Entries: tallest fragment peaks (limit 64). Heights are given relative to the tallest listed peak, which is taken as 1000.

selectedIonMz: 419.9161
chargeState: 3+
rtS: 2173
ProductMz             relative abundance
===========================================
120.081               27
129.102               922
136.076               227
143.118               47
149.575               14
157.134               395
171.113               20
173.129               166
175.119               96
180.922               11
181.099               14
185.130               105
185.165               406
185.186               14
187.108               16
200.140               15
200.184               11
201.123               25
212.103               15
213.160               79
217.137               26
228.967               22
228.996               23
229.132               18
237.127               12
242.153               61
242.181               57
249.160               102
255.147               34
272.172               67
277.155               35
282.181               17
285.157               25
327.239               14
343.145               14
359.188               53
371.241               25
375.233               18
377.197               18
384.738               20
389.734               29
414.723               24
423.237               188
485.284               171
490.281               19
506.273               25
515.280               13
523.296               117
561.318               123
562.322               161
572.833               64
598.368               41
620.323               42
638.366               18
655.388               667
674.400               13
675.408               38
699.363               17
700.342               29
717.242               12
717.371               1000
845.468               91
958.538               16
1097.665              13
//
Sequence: LVSLKPNMSLR
Conf.: 99%
Modified residues: none | Molecular formula: C55H100N16O15S | Calculated monoisotopic mass: 1256.7275 Da | Mass error: -0.8 ppm | Explained intensity: 37% | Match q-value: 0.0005 | Observed mass: 1256.726 Da | Stretches of unproven order: S9-L10
Peak identities: 717.371 [y6] | 185.165 [a2] | 423.237 [y7(2+)] | 523.296 [y9(2+)] | 175.119 [y1] | 845.468 [y7] | 213.160 [b2] | 572.833 [y10(2+)] | 359.188 [y6(2+)] | 620.323 [y5] | 700.342 [y6-17] | 506.273 [y4] | 414.723 [y7-17(2+)] | 375.233 [y3] | 699.363 [y6-18] | 282.181 [b3-18] | 958.538 [y8] | 343.145 [internal PNM]

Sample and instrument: Conditions of this sample: organism: Metallosphaera javensis and Candidatus Micrarchaeota ARM-1; material: whole cells; treatment: co-culture with symbiont ARM-1. Digested with trypsin. MS2 spectra: HCD, acquired on Orbitrap Exploris 480.